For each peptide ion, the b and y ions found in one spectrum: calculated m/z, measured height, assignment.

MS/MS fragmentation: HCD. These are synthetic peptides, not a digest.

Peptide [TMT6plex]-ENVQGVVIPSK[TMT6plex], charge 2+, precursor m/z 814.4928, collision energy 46
mass = 359.21 relInt = 71 id = b1
mass = 376.28 relInt = 34 id = y1
mass = 463.31 relInt = 18 id = y2
mass = 473.26 relInt = 100 id = b2
mass = 560.36 relInt = 77 id = y3
mass = 572.32 relInt = 41 id = b3
mass = 673.44 relInt = 8 id = y4
mass = 700.38 relInt = 42 id = b4
mass = 757.40 relInt = 83 id = b5
mass = 772.51 relInt = 2 id = y5
mass = 856.47 relInt = 36 id = b6
mass = 955.54 relInt = 10 id = b7

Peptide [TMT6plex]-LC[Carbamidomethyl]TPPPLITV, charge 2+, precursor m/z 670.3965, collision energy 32
mass = 118.09 relInt = 3 id = y1
mass = 219.13 relInt = 65 id = y2
mass = 332.22 relInt = 4 id = y3
mass = 343.25 relInt = 6 id = b1
mass = 503.28 relInt = 8 id = b2
mass = 542.35 relInt = 2 id = y5
mass = 604.33 relInt = 79 id = b3
mass = 639.41 relInt = 7 id = y6
mass = 701.39 relInt = 5 id = b4
mass = 736.46 relInt = 3 id = y7
mass = 798.44 relInt = 2 id = b5
mass = 1008.57 relInt = 100 id = b7
mass = 1121.66 relInt = 26 id = b8

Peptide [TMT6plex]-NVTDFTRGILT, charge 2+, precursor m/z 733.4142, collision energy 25
mass = 233.15 relInt = 10 id = y2
mass = 344.21 relInt = 20 id = b1
mass = 443.28 relInt = 23 id = b2
mass = 532.29 relInt = 26 id = b7^2
mass = 544.33 relInt = 4 id = b3
mass = 559.36 relInt = 2 id = y5
mass = 560.80 relInt = 4 id = b8^2
mass = 617.34 relInt = 35 id = b9^2
mass = 659.36 relInt = 70 id = b4
mass = 673.89 relInt = 100 id = b10^2
mass = 806.42 relInt = 1 id = b5
mass = 807.47 relInt = 41 id = y7
mass = 922.50 relInt = 2 id = y8
mass = 1023.55 relInt = 9 id = y9
mass = 1122.62 relInt = 5 id = y10
mass = 1233.68 relInt = 1 id = b9

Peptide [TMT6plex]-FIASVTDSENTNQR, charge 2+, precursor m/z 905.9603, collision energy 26
mass = 175.12 relInt = 13 id = y1
mass = 303.18 relInt = 4 id = y2
mass = 377.24 relInt = 54 id = b1
mass = 417.22 relInt = 4 id = y3
mass = 490.32 relInt = 53 id = b2
mass = 518.27 relInt = 4 id = y4
mass = 561.36 relInt = 39 id = b3
mass = 632.31 relInt = 23 id = y5
mass = 648.39 relInt = 23 id = b4
mass = 747.46 relInt = 27 id = b5
mass = 761.35 relInt = 3 id = y6
mass = 848.39 relInt = 100 id = y7
mass = 963.53 relInt = 77 id = b7
mass = 1050.57 relInt = 4 id = b8
mass = 1064.46 relInt = 34 id = y9
mass = 1163.53 relInt = 14 id = y10
mass = 1179.61 relInt = 19 id = b9
mass = 1250.56 relInt = 32 id = y11
mass = 1293.65 relInt = 6 id = b10
mass = 1321.60 relInt = 53 id = y12
mass = 1394.70 relInt = 5 id = b11
mass = 1434.68 relInt = 33 id = y13
mass = 1636.80 relInt = 4 id = b13

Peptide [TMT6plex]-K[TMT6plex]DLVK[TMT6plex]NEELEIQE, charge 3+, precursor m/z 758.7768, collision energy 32
mass = 148.06 relInt = 8 id = y1
mass = 276.12 relInt = 17 id = y2
mass = 294.22 relInt = 2 id = b1^2
mass = 351.73 relInt = 30 id = b2^2
mass = 389.20 relInt = 6 id = y3
mass = 408.27 relInt = 6 id = b3^2
mass = 457.81 relInt = 4 id = b4^2
mass = 587.43 relInt = 2 id = b1
mass = 636.44 relInt = 8 id = b5^2
mass = 693.46 relInt = 6 id = b6^2
mass = 702.46 relInt = 8 id = b2
mass = 757.98 relInt = 9 id = b7^2
mass = 822.50 relInt = 34 id = b8^2
mass = 879.04 relInt = 23 id = b9^2
mass = 914.61 relInt = 2 id = b4
mass = 943.56 relInt = 100 id = b10^2
mass = 1000.11 relInt = 21 id = b11^2

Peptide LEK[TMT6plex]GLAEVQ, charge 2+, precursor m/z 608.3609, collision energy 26
mass = 147.08 relInt = 71 id = y1
mass = 243.13 relInt = 8 id = b2
mass = 246.14 relInt = 56 id = y2
mass = 375.19 relInt = 8 id = y3
mass = 385.75 relInt = 3 id = b5^2
mass = 421.27 relInt = 11 id = b6^2
mass = 446.22 relInt = 6 id = y4
mass = 485.79 relInt = 47 id = b7^2
mass = 535.33 relInt = 45 id = b8^2
mass = 600.39 relInt = 19 id = b3
mass = 616.33 relInt = 3 id = y6
mass = 657.41 relInt = 11 id = b4
mass = 770.50 relInt = 39 id = b5
mass = 841.53 relInt = 45 id = b6
mass = 970.58 relInt = 100 id = b7
mass = 973.59 relInt = 6 id = y7
mass = 1069.65 relInt = 70 id = b8

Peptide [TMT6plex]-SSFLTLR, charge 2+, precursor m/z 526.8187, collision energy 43
mass = 175.12 relInt = 100 id = y1
mass = 288.20 relInt = 10 id = y2
mass = 317.20 relInt = 13 id = b1
mass = 389.25 relInt = 6 id = y3
mass = 404.23 relInt = 30 id = b2
mass = 502.33 relInt = 6 id = y4
mass = 551.30 relInt = 86 id = b3
mass = 649.40 relInt = 5 id = y5
mass = 664.39 relInt = 54 id = b4
mass = 736.44 relInt = 9 id = y6
mass = 765.43 relInt = 25 id = b5

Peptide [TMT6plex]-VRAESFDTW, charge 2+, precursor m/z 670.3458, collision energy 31
mass = 205.10 relInt = 11 id = y1
mass = 306.14 relInt = 7 id = y2
mass = 343.21 relInt = 4 id = b4^2
mass = 386.73 relInt = 1 id = b5^2
mass = 460.26 relInt = 2 id = b6^2
mass = 485.34 relInt = 1 id = b2
mass = 517.78 relInt = 100 id = b7^2
mass = 568.30 relInt = 16 id = b8^2
mass = 685.42 relInt = 2 id = b4
mass = 772.45 relInt = 1 id = b5
mass = 919.52 relInt = 3 id = b6
mass = 1034.55 relInt = 18 id = b7
mass = 1135.59 relInt = 6 id = b8

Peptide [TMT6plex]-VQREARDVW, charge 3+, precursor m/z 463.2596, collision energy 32
mass = 205.10 relInt = 100 id = y1
mass = 307.20 relInt = 43 id = b3^2
mass = 329.24 relInt = 50 id = b1
mass = 371.72 relInt = 36 id = b4^2
mass = 407.24 relInt = 14 id = b5^2
mass = 466.24 relInt = 7 id = y7^2
mass = 530.27 relInt = 14 id = y8^2
mass = 542.81 relInt = 29 id = b7^2
mass = 592.34 relInt = 29 id = b8^2
mass = 646.33 relInt = 64 id = y5
mass = 775.37 relInt = 57 id = y6